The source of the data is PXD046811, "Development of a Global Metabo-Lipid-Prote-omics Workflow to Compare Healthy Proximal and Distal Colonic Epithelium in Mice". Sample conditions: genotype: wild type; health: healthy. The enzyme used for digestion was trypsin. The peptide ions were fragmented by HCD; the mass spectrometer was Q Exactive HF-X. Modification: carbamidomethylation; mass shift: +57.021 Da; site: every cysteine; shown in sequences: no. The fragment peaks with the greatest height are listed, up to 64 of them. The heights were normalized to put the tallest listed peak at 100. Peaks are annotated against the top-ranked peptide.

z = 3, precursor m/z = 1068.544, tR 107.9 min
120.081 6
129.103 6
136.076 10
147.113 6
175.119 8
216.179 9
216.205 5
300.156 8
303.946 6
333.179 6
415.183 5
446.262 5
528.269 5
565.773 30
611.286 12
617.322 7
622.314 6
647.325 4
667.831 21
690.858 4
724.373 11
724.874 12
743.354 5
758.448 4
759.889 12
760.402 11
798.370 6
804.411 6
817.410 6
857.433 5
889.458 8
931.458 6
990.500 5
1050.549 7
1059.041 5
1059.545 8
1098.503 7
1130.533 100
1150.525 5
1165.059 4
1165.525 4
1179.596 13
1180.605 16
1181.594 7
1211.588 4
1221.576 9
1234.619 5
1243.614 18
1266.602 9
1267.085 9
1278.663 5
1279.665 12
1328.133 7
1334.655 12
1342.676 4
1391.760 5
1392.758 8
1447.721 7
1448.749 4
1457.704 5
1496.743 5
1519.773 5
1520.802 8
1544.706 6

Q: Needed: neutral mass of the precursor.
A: 3202.610 Da, where the mass equals 3 times (m/z − 1.00728).

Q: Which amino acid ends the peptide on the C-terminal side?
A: Lysine, written K.

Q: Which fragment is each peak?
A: 1130.53: y11, 565.77: y11^2+, 667.83: b11^2+, 1243.61: y12, 611.29: b10^2+, 759.89: b13^2+, 1334.66: b11, 724.87: b12^2+ iso1, 760.40: b6, 724.37: b12^2+, 136.08: imm. Y, 1221.58: b10, 300.16: int. LAD, 889.46: b7, 1447.72: b12, 147.11: y1, 333.18: y3, 931.46: b16^2+, 817.41: b14^2+, 622.31: y12^2+, 129.10: y1-H2O, 804.41: y7, 415.18: int. ADLD, 990.50: b8, 1457.70: y14, 1150.53: b9, 446.26: y4, 1342.68: y13, 647.33: b5

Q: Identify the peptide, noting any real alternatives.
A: RYQQALETCALLADLDVLPGGDQTEIGEK
Reliability: fairly high
Close rivals: none

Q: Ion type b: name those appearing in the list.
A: b5, b6, b7, b8, b9, b10, b11, b12, b13, b14 and b16.

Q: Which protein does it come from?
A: ATP-binding cassette sub-family C member 3 (Abcc3, B2RX12), residues 718 to 746.

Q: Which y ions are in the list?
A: y1, y3, y4, y7, y11, y12, y13 and y14.